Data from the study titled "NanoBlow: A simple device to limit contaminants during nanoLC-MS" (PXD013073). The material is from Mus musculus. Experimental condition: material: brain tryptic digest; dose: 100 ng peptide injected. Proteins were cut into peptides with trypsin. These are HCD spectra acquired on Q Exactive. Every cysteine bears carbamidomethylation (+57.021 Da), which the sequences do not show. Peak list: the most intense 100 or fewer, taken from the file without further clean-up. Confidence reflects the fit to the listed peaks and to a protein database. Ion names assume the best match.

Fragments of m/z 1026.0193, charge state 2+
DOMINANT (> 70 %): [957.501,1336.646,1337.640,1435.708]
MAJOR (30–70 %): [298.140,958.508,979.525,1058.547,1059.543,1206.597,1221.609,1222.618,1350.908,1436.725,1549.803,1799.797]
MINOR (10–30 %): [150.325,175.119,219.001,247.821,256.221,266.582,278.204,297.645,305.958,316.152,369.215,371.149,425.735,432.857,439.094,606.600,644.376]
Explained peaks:
175.12 → y1
644.38 → y5
957.50 → y8
1058.55 → y9
1221.61 → y10
1336.65 → y11
1435.71 → y12
316.15 → b3
298.14 → b3-H2O
958.51 → y8 13C
1059.54 → y9 13C
1222.62 → y10 13C
1337.64 → y11 13C
Call: IDSVSLVDYTPTDQDLLR via the M+1 peak
Confidence: more likely than not